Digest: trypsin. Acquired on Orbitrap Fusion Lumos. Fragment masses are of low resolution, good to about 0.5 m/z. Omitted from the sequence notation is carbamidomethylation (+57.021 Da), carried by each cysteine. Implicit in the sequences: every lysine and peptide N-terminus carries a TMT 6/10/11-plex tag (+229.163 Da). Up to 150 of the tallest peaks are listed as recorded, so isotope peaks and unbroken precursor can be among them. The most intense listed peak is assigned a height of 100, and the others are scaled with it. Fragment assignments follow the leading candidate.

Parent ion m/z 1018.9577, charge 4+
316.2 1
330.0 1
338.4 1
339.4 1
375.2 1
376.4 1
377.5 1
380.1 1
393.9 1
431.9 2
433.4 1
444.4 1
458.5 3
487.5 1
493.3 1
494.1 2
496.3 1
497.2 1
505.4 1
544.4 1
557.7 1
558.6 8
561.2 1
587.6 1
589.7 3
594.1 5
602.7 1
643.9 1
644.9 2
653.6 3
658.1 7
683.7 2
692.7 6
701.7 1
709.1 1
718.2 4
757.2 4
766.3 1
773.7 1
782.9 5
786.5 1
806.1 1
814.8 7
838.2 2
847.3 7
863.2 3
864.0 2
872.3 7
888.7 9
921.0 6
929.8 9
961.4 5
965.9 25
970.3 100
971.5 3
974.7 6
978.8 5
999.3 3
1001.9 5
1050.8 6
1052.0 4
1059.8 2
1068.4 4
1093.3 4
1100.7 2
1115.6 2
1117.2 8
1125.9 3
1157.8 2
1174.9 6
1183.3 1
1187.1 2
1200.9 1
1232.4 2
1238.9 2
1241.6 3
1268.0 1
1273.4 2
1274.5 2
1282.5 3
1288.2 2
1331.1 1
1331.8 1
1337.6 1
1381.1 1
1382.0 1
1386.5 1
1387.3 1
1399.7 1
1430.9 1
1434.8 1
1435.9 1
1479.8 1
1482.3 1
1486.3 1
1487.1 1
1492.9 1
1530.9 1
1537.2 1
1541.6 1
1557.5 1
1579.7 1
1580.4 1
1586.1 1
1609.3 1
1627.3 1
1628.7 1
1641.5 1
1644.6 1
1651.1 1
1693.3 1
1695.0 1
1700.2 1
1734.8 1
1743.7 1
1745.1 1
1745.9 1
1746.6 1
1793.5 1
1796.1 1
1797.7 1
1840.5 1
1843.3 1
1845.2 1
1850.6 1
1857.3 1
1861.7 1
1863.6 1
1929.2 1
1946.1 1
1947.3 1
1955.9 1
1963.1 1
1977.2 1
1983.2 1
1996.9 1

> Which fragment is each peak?
b4(2+) = 458.5 | b5(2+) = 494.1 | b6(2+) = 558.6 | b7(2+) = 594.1 | y7(2+) = 653.6 | b9-H3PO4(2+) = 692.7 | b10-H3PO4(2+) = 757.2 | b11-H3PO4(2+) = 814.8 | b12-H3PO4(2+) = 872.3 | y11-H3PO4(2+) = 888.7 | b12(2+) = 921.0 | b13-H3PO4(2+) = 929.8 | b13-NH3(2+) = 970.3 | y4-NH3 = 974.7 | b13(2+) = 978.8 | b15(2+) = 1100.7 | b6 = 1115.6 | y14(2+) = 1117.2 | y15-H3PO4(2+) = 1125.9 | y16(2+) = 1232.4

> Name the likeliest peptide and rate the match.
KAQEAEAQS(+79.97)EDDDEDT(+79.97)EEEQGEEKEK - 0.99

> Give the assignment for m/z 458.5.
The m/z 458.5 peak is b4(2+), meaning the first 4 residues (KAQE), charge 2+.